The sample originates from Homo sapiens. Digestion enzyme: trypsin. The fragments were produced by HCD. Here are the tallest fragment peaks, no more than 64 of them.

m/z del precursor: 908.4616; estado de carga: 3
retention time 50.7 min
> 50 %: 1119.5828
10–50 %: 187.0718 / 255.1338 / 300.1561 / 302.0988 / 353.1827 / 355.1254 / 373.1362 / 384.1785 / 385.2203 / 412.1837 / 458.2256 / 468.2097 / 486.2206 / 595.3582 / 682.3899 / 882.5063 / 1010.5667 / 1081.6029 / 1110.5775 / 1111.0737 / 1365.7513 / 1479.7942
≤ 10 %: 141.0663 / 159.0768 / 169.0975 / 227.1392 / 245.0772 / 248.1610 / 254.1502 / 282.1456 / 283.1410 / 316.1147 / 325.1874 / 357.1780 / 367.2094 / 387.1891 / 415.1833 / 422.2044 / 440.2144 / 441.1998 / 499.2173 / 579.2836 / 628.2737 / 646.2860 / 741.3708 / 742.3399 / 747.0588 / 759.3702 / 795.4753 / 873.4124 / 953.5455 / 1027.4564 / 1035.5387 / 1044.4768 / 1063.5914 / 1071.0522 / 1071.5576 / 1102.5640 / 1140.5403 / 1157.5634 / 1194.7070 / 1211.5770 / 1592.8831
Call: ADEGLPANESFLNGNLAGASLSPLHTK [almost certain, 99%]
Modifications: none
Formula: C118H187N33O41
Precursor mass error: +2.5 ppm
Intensity explained: 80%
Protein: Cyclin-dependent kinase-like 5 (CDKL5, O76039)
Taxon: Homo sapiens
Ion assignments:
* 248.16 = y2
* 385.22 = y3
* 595.36 = y5
* 682.39 = y6
* 795.48 = y7
* 882.51 = y8
* 953.55 = y9
* 1010.57 = y10
* 1081.60 = y11
* 1365.75 = y14
* 1479.79 = y15
* 1592.88 = y16
* 1035.54 = y20++
* 1071.05 = y21++
* 1119.58 = y22++
* 187.07 = b2
* 316.11 = b3
* 373.14 = b4
* 486.22 = b5
* 367.21 = y3-H2O
* 1063.59 = y11-H2O
* 1110.58 = y22-H2O++
* 1111.07 = y22-NH3++
* 355.13 = b4-H2O
* 468.21 = b5-H2O
* 159.08 = a2
* 458.23 = a5
* 169.10 = PA internal
* 245.08 = DE internal
* 282.15 = EGL-H2O internal
* 283.14 = PAN internal
* 300.16 = EGL internal
* 302.10 = DEG internal
* 412.18 = PANE internal
* 415.18 = DEGL internal
* 499.22 = PANES internal
* 646.29 = PANESF internal
* 1071.56 = y21++ M+1